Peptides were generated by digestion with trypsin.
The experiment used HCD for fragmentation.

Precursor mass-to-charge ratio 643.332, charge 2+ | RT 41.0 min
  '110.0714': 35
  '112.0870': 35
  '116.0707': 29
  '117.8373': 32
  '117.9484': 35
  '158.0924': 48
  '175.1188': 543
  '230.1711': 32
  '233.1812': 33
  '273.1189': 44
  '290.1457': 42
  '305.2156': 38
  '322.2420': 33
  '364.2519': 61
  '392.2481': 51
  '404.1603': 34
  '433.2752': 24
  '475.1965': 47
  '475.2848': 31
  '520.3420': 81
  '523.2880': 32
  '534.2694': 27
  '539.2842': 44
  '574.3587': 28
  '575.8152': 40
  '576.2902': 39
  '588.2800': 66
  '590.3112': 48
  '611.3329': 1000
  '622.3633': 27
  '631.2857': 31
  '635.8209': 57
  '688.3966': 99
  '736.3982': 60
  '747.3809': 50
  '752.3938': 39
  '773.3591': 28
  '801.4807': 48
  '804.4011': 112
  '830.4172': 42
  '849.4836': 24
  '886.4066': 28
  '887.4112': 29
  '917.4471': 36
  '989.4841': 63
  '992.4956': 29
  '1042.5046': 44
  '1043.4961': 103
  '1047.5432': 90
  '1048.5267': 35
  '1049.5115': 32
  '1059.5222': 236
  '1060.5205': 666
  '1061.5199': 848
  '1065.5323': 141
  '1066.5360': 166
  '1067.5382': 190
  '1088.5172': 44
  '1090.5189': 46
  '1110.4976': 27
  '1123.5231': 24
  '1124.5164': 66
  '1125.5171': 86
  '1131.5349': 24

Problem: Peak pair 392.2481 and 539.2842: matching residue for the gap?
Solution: The observed gap, 147.0361, agrees with the residue mass of methionine (M) with oxidation, 147.0354.

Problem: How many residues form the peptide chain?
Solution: The peptide has 8 residues.

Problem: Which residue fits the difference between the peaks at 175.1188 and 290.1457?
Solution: They sit 115.0269 apart, and that matches aspartate (D) (residue mass 115.0269).

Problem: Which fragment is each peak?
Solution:
R-NH3 immonium: 112.0870
y1-NH3+: 158.0924
y1+: 175.1188
y2-NH3+: 273.1189
y2+: 290.1457
intact tag: 305.2156
a1+: 364.2519
b1+: 392.2481
y3-NH3+: 404.1603
b2-CH4SO+: 475.2848
y4+: 534.2694
b2+: 539.2842
precursor-CH4SO++: 611.3329
y5-NH3+: 631.2857
b4-CH4SO+: 688.3966
y6+: 747.3809
b4+: 752.3938
b5-CH4SO+: 801.4807
y7-CH4SO+: 830.4172
b7-CH4SO+: 1047.5432

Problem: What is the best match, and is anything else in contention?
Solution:
* [+304.2071]-SM[+15.9949]VNLMDR (confidence 0.99)

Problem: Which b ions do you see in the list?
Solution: b1, b2 and b4.

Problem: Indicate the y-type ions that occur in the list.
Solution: y1, y2, y4 and y6.